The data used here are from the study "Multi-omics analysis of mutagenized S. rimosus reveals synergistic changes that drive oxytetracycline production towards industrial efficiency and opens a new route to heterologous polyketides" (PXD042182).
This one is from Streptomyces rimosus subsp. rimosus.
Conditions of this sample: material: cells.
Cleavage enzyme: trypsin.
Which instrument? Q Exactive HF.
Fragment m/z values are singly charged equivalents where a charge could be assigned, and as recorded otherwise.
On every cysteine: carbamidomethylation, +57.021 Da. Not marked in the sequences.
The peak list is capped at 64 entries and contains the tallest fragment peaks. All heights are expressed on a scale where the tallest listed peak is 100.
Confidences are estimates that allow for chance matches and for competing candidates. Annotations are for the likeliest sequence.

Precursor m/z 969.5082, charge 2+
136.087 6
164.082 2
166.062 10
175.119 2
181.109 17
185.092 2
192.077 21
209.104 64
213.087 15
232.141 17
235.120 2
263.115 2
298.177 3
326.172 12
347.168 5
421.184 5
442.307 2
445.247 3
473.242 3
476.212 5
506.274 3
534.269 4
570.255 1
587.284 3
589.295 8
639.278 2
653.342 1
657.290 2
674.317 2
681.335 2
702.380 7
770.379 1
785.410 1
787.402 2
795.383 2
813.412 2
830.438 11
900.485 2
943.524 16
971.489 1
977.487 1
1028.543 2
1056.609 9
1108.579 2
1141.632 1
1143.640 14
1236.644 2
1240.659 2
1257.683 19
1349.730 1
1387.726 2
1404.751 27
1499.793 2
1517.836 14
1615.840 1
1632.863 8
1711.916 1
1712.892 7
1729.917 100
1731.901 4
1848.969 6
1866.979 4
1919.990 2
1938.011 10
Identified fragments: 175.119 [y_1], 232.141 [y_2], 347.168 [y_3], 476.212 [y_4], 589.295 [y_5], 702.380 [y_6], 830.438 [y_7], 943.524 [y_8], 1056.609 [y_9], 1143.640 [y_10], 1257.683 [y_11], 1404.751 [y_12], 1517.836 [y_13], 1632.863 [y_14], 1729.917 [y_15], 1866.979 [y_16], 209.104 [b_2], 421.184 [b_4], 534.269 [b_5], 681.335 [b_6], 795.383 [b_7], 1108.579 [b_10], 1236.644 [b_11], 1349.730 [b_12], 813.412 [y_7-NH3], 1240.659 [y_11-NH3], 1387.726 [y_12-NH3], 1615.840 [y_14-NH3], 1711.916 [y_15-H2O], 1712.892 [y_15-NH3], 1848.969 [y_16-H2O], 977.487 [b_9-H2O], 181.109 [a_2], 506.274 [a_5], 653.342 [a_6], 1938.011 [precursor], 185.092 [int PD-CO], 213.087 [int PD], 235.120 [int HP], 326.172 [int PDI], 473.242 [int PDIF], 587.284 [int PDIFN], 674.317 [int PDIFNS]
Possible peptides:
1. AHPDIFNSLLQILEDGR | 0.99
Chemical formula: C86H136N24O27
Precursor error: +0.6 ppm
Explained intensity: 86%
Protein: ATP-dependent Clp protease ATP-binding subunit ClpC1 (clpC4, A0ABY3Z1N9)